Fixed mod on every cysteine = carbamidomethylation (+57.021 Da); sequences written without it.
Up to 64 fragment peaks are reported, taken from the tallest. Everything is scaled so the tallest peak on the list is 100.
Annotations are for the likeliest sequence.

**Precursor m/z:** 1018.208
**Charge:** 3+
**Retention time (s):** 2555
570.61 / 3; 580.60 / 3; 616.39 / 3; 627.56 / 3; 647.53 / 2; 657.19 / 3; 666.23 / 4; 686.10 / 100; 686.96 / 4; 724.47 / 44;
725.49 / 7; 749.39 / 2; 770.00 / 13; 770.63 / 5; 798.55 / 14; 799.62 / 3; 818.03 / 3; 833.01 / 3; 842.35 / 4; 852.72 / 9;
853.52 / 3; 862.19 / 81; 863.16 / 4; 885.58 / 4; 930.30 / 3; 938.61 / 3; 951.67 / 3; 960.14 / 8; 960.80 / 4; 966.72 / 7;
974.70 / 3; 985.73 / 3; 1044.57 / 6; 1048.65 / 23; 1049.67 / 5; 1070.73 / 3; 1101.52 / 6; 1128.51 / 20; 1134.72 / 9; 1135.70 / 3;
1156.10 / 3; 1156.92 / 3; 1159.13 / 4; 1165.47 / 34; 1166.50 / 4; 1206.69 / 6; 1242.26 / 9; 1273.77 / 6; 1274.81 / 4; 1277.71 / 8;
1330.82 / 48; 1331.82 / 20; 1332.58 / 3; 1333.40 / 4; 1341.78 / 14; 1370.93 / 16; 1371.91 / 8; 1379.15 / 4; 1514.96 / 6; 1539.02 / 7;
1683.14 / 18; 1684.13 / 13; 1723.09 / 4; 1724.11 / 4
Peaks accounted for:
| m/z | ion |
|---|---|
| 570.61 | y6 |
| 627.56 | y7 |
| 724.47 | y8 |
| 852.72 | y9 |
| 951.67 | y10 |
| 1048.65 | y11 |
| 1273.77 | y13 |
| 1370.93 | y14 |
| 686.10 | y14^2 |
| 1539.02 | y16 |
| 770.00 | y16^2 |
| 1723.09 | y18 |
| 862.19 | y18^2 |
| 960.14 | y20^2 |
| 1128.51 | y24^2 |
| 798.55 | b8 |
| 966.72 | b10 |
| 1134.72 | b12 |
| 1330.82 | b14 |
| 666.23 | b14^2 |
| 1514.96 | b16 |
| 1683.14 | b18 |
| 842.35 | b18^2 |
| 1101.52 | b23^2 |
| 1165.47 | b24^2 |
| 725.49 | y8+i |
| 799.62 | b8+i |
| 853.52 | y9+i |
| 1049.67 | y11+i |
| 1135.70 | b12+i |
| 1274.81 | y13+i |
| 1331.82 | b14+i |
| 1371.91 | y14+i |
| 1684.13 | b18+i |
| 1724.11 | y18+i |
Best match: ANSVQAARPAPAPVPSPAPPQPVQPGPPGGSR, fairly confident
Mods: none
Chemical formula: C134H214N42O40
Calculated monoisotopic mass: 3051.6002 Da
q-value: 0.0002
Protein's organism: Mus musculus
Observed mass: 3051.602 Da
Residues the ladder does not order: A1-R8, P9-A10, P11-A12, P13-V14, P15-S16, P17-A18, P20-Q21, P27-R32

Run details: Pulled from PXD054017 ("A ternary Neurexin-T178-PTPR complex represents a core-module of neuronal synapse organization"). Organisms in this study: Mus musculus and Rattus norvegicus. The sample: material: brain membrane fraction; treatment: affinity purification with anti-RTN4R; method: Orbitrap Elite, CID top10. The protein sample was treated with trypsin for digestion. Fragment masses are of low resolution, good to about 0.5 m/z.